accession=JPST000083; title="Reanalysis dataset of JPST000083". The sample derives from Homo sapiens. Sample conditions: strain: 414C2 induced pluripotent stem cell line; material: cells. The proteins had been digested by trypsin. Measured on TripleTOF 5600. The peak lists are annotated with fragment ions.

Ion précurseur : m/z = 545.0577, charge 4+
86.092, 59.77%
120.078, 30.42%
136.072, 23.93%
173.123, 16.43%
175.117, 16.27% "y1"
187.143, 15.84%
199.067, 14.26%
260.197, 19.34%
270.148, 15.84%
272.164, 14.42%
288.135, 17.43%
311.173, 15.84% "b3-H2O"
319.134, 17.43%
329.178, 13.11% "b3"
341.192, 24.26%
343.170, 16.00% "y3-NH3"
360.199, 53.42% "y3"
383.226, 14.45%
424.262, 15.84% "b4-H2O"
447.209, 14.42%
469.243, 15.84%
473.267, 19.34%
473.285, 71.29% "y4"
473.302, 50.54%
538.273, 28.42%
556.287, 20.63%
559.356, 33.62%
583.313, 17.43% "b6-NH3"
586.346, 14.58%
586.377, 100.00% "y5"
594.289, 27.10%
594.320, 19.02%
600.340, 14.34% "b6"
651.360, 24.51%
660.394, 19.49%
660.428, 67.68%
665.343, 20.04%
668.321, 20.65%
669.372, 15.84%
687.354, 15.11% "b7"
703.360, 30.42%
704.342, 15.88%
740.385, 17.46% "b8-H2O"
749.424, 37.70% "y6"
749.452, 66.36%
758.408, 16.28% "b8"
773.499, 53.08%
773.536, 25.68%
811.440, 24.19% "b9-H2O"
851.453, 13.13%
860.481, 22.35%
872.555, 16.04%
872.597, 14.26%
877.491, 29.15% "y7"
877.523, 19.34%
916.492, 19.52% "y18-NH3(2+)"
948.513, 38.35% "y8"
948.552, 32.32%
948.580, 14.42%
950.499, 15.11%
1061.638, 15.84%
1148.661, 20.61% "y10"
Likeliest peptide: QVTITGSAASISLAQYLINAR
Certainty: 0.99
Modified residues: none; Formula: C95H161N27O31; Calculated monoisotopic mass: 2176.1852 Da; Mass error: +7.6 ppm; Explained intensity: 34%; Cleavages seen: 12 of 20; Source protein: Poly(rC)-binding protein 1 (PCBP1, Q15365); Protein positions: 326-346